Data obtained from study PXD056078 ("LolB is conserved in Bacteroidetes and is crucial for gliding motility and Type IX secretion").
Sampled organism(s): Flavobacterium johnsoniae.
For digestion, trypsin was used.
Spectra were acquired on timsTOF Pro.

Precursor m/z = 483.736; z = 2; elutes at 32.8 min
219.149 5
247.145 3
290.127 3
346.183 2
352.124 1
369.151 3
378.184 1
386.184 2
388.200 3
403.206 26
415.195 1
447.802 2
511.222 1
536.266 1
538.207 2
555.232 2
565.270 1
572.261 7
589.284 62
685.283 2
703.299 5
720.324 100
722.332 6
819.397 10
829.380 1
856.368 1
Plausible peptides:
#1 FVMWGGNR (almost certain)
Modified residues: none
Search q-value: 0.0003
Termini: one end was not made by the enzyme
Fragment matches: a2+ (219.149); b2+ (247.145); y3+ (346.183); b3+ (378.184); y4+ (403.206); y5-NH3+ (572.261); y5+ (589.284); y6-NH3+ (703.299); y6+ (720.324); y7+ (819.397)